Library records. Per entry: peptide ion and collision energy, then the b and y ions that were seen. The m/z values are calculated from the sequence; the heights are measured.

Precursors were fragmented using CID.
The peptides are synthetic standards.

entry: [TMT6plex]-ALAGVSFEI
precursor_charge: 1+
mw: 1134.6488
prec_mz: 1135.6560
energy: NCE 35
414.291 Th, 17 [b2];
485.328 Th, 23 [b3];
542.350 Th, 38 [b4];
641.418 Th, 59 [b5];
722.372 Th, 1 [y7];
728.450 Th, 36 [b6];
835.456 Th, 3 [y8];
875.519 Th, 19 [b7];
1004.561 Th, 100 [b8]

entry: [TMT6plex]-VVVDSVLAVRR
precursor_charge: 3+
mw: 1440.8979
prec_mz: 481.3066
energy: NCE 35
175.119 Th, 46 [y1];
251.166 Th, 2 [y4^2+];
307.708 Th, 12 [y5^2+];
329.239 Th, 6 [b1];
331.220 Th, 12 [y2];
357.243 Th, 4 [y6^2+];
400.759 Th, 100 [y7^2+];
428.307 Th, 9 [b2];
430.288 Th, 12 [y3];
458.272 Th, 17 [y8^2+];
501.326 Th, 12 [y4];
507.806 Th, 3 [y9^2+];
527.375 Th, 8 [b3];
557.341 Th, 13 [y10^2+];
614.410 Th, 11 [y5];
634.400 Th, 65 [b10^2+];
642.402 Th, 75 [b4];
713.478 Th, 3 [y6];
729.434 Th, 15 [b5];
800.510 Th, 2 [y7];
828.503 Th, 11 [b6];
941.587 Th, 2 [b7];
1012.624 Th, 2 [b8];
1111.692 Th, 2 [b9]

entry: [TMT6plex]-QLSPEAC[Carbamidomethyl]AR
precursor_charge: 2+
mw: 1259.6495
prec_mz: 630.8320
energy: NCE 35
246.156 Th, 3 [y2];
303.637 Th, 1 [y5^2+];
358.229 Th, 75 [b1];
406.187 Th, 5 [y3];
471.313 Th, 51 [b2];
477.224 Th, 100 [y4];
558.345 Th, 81 [b3];
606.266 Th, 3 [y5];
655.398 Th, 1 [b4];
703.319 Th, 61 [y6];
784.440 Th, 98 [b5];
790.351 Th, 72 [y7];
855.477 Th, 31 [b6];
903.435 Th, 87 [y8];
1015.508 Th, 22 [b7];
1086.545 Th, 21 [b8]

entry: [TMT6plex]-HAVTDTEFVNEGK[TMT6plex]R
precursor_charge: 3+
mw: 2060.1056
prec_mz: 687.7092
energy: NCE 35
295.203 Th, 11 [y3^2+];
359.724 Th, 3 [y4^2+];
367.229 Th, 15 [b1];
377.208 Th, 3 [b5^2+];
416.746 Th, 3 [y5^2+];
427.732 Th, 3 [b6^2+];
438.266 Th, 13 [b2];
466.280 Th, 4 [y6^2+];
492.253 Th, 9 [b7^2+];
532.377 Th, 1 [y2];
537.335 Th, 20 [b3];
539.814 Th, 48 [y7^2+];
565.788 Th, 8 [b8^2+];
589.398 Th, 7 [y3];
604.335 Th, 3 [y8^2+];
615.322 Th, 3 [b9^2+];
638.382 Th, 8 [b4];
654.859 Th, 100 [y9^2+];
672.343 Th, 16 [b10^2+];
712.373 Th, 7 [y10^2+];
718.441 Th, 4 [y4];
736.865 Th, 2 [b11^2+];
753.409 Th, 38 [b5];
762.896 Th, 24 [y11^2+];
765.375 Th, 1 [b12^2+];
812.431 Th, 35 [y12^2+];
832.484 Th, 7 [y5];
847.949 Th, 78 [y13^2+];
854.457 Th, 2 [b6];
931.552 Th, 5 [y6];
944.004 Th, 20 [b13^2+];
983.500 Th, 12 [b7];
1078.621 Th, 3 [y7];
1130.568 Th, 4 [b8];
1207.663 Th, 1 [y8];
1229.636 Th, 2 [b9];
1308.711 Th, 3 [y9];
1472.722 Th, 3 [b11];
1524.786 Th, 2 [y11]

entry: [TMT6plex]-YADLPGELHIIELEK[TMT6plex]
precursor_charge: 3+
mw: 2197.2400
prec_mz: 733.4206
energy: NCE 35
376.276 Th, 19 [y1];
393.234 Th, 1 [b1];
464.271 Th, 1 [b2];
487.310 Th, 4 [y6^2+];
505.318 Th, 34 [y2];
555.840 Th, 13 [y7^2+];
579.298 Th, 36 [b3];
612.382 Th, 13 [y8^2+];
613.324 Th, 99 [b9^2+];
618.402 Th, 37 [y3];
669.866 Th, 66 [b10^2+];
692.382 Th, 19 [b4];
705.414 Th, 1 [y10^2+];
747.445 Th, 45 [y4];
753.940 Th, 3 [y11^2+];
790.930 Th, 41 [b12^2+];
810.482 Th, 34 [y12^2+];
846.456 Th, 3 [b6];
847.472 Th, 33 [b13^2+];
860.529 Th, 100 [y5];
903.514 Th, 2 [y14^2+];
911.993 Th, 25 [b14^2+];
973.613 Th, 33 [y6];
975.498 Th, 32 [b7];
1088.583 Th, 54 [b8];
1110.672 Th, 5 [y7];
1225.641 Th, 2 [b9]

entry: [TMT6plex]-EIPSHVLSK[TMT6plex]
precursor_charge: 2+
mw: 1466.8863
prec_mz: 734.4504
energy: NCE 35
359.213 Th, 53 [b1];
376.276 Th, 11 [y1];
397.224 Th, 1 [b5^2+];
406.763 Th, 1 [y5^2+];
446.758 Th, 1 [b6^2+];
463.308 Th, 19 [y2];
472.297 Th, 52 [b2];
498.806 Th, 5 [y7^2+];
503.300 Th, 1 [b7^2+];
546.816 Th, 2 [b8^2+];
555.348 Th, 6 [y8^2+];
569.350 Th, 2 [b3];
576.392 Th, 34 [y3];
656.382 Th, 14 [b4];
675.460 Th, 17 [y4];
793.441 Th, 14 [b5];
812.519 Th, 11 [y5];
892.509 Th, 15 [b6];
899.551 Th, 6 [y6];
996.604 Th, 100 [y7];
1005.593 Th, 11 [b7];
1092.625 Th, 3 [b8];
1109.688 Th, 14 [y8]

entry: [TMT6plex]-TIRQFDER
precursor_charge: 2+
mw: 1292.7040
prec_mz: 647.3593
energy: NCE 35
304.162 Th, 62 [y2];
495.782 Th, 4 [b6^2+];
560.303 Th, 4 [b7^2+];
566.257 Th, 1 [y4];
600.403 Th, 2 [b3];
694.315 Th, 1 [y5];
990.557 Th, 100 [b6];
1119.600 Th, 9 [b7]

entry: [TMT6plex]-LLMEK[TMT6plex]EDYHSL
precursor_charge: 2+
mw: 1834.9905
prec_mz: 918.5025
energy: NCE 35
343.254 Th, 10 [b1];
356.193 Th, 4 [y3];
456.338 Th, 13 [b2];
519.256 Th, 6 [y4];
587.379 Th, 23 [b3];
601.865 Th, 27 [b6^2+];
625.317 Th, 4 [y8^2+];
634.283 Th, 15 [y5];
659.378 Th, 94 [b7^2+];
716.421 Th, 23 [b4];
740.910 Th, 8 [b8^2+];
747.379 Th, 17 [y10^2+];
809.439 Th, 100 [b9^2+];
852.955 Th, 54 [b10^2+];
1120.584 Th, 6 [y7];
1202.722 Th, 10 [b6];
1249.626 Th, 6 [y8];
1317.749 Th, 31 [b7];
1380.667 Th, 6 [y9];
1480.812 Th, 12 [b8];
1493.751 Th, 4 [y10]

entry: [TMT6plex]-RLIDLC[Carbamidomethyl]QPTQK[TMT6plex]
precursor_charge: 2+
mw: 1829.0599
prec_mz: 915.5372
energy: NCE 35
376.276 Th, 13 [y1];
386.271 Th, 4 [b1];
499.355 Th, 2 [b2];
500.794 Th, 1 [b6^2+];
504.334 Th, 5 [y2];
605.382 Th, 2 [y3];
612.439 Th, 6 [b3];
613.350 Th, 2 [b8^2+];
663.874 Th, 1 [b9^2+];
702.435 Th, 28 [y4];
727.466 Th, 100 [b4];
727.903 Th, 25 [b10^2+];
830.493 Th, 8 [y5];
840.550 Th, 6 [b5];
990.524 Th, 6 [y6];
1000.581 Th, 4 [b6];
1103.608 Th, 88 [y7];
1128.640 Th, 18 [b7];
1218.635 Th, 9 [y8];
1225.693 Th, 1 [b8];
1326.740 Th, 3 [b9];
1331.719 Th, 3 [y9];
1444.803 Th, 5 [y10];
1454.799 Th, 9 [b10]

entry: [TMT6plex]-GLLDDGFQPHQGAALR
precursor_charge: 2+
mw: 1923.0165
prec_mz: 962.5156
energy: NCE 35
287.192 Th, 3 [b1];
359.240 Th, 3 [y3];
400.276 Th, 11 [b2];
430.277 Th, 1 [y4];
487.299 Th, 5 [y5];
513.360 Th, 8 [b3];
615.357 Th, 5 [y6];
628.387 Th, 49 [b4];
655.341 Th, 3 [b10^2+];
706.339 Th, 1 [y13^2+];
719.370 Th, 5 [b11^2+];
743.414 Th, 91 [b5];
747.881 Th, 5 [b12^2+];
752.416 Th, 4 [y7];
783.399 Th, 5 [b13^2+];
800.435 Th, 5 [b6];
818.918 Th, 7 [b14^2+];
819.423 Th, 4 [y15^2+];
849.469 Th, 50 [y8];
875.460 Th, 4 [b15^2+];
947.504 Th, 11 [b7];
977.528 Th, 5 [y9];
1075.562 Th, 38 [b8];
1124.596 Th, 4 [y10];
1172.615 Th, 1 [b9];
1181.617 Th, 100 [y11];
1296.644 Th, 39 [y12];
1309.674 Th, 5 [b10];
1411.671 Th, 9 [y13];
1437.732 Th, 4 [b11];
1524.755 Th, 5 [y14];
1565.791 Th, 3 [b13];
1636.828 Th, 3 [b14];
1637.839 Th, 1 [y15];
1749.912 Th, 5 [b15]